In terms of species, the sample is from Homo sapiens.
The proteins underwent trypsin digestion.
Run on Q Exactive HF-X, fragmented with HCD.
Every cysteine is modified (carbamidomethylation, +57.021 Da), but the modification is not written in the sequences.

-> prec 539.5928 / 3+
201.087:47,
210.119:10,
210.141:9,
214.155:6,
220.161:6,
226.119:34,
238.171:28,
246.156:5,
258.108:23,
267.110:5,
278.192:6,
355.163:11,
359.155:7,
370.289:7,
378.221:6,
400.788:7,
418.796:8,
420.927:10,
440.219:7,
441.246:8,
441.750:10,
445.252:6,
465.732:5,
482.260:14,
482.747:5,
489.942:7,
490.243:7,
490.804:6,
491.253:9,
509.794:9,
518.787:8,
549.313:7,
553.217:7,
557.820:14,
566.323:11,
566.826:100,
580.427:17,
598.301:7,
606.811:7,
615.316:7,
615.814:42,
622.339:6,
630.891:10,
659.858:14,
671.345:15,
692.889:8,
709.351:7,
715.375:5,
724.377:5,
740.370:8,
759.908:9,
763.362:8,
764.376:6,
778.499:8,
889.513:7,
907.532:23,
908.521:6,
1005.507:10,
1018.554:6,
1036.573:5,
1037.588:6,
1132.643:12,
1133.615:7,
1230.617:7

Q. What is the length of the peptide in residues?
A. 14 residues.

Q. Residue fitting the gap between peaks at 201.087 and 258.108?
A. The observed gap, 57.021, agrees with the residue mass of glycine (G), 57.021.

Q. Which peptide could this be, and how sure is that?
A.
#1 AEGEPQEES(ph)PLK(+4)SK(+4), probability 0.99

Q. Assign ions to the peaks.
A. b2 201.087; y2-H2O 220.161; int(PQ) 226.119; y2 238.171; b3 258.108; int(EPQ) 355.163; y3 370.289; y10-H3PO4^2 566.826; y5 580.427; y10-H2O^2 606.811; y10^2 615.814; y12-H3PO4^2 659.858; y13-H3PO4^2 724.377; y8-H3PO4 907.532; y8 1005.507; y10-H3PO4 1132.643; y10 1230.617

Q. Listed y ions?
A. y2, y3, y5, y8 and y10.

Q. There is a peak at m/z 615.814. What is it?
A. It is y10^2 at m/z 615.814: the last 10 residues (PQEESPLKSK), charge 2+.

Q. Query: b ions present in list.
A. b2 and b3.

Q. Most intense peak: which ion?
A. The identity of the m/z 566.826 peak is y10-H3PO4^2: the last 10 residues (PQEESPLKSK), charge 2+ after loss of phosphoric acid.